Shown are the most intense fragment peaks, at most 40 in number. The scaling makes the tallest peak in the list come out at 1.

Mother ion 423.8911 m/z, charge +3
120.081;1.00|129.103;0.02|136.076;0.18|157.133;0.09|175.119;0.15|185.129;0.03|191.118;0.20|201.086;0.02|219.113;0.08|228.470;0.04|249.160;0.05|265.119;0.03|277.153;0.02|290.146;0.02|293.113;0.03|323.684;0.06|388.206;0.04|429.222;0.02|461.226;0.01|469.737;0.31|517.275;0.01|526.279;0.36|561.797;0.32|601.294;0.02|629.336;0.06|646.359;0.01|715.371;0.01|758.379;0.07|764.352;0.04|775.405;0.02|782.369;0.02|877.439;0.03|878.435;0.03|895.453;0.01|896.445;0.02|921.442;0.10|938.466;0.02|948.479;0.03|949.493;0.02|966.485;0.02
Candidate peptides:
* FAIYETVRDR: confident
Modified residues: none
Elemental formula: C57H88N16O17
Precursor mass error: +0.1 ppm
Matched intensity: 91%
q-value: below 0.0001
Marked peaks:
* 175.119 = y1
* 290.146 = y2
* 646.359 = y5
* 323.684 = y5(2+)
* 775.405 = y6
* 388.206 = y6(2+)
* 938.466 = y7
* 469.737 = y7(2+)
* 526.279 = y8(2+)
* 561.797 = y9(2+)
* 219.113 = b2
* 429.222 = y3-NH3
* 629.336 = y5-NH3
* 758.379 = y6-NH3
* 921.442 = y7-NH3
* 461.226 = y7-NH3(2+)
* 517.275 = y8-H2O(2+)
* 191.118 = a2
* 157.133 = int(AI-CO)
* 185.129 = int(AI)
* 249.160 = int(IY-CO)
* 265.119 = int(YE-CO)
* 277.153 = int(IY)
* 293.113 = int(YE)
* 120.081 = F immonium
* 136.076 = Y immonium

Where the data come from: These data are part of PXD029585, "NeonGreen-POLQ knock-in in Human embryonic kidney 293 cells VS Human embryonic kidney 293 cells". Sample organism: Homo sapiens. The proteins had been digested by trypsin. The mass spectrometer used was Orbitrap Exploris 480, with HCD as the fragmentation method.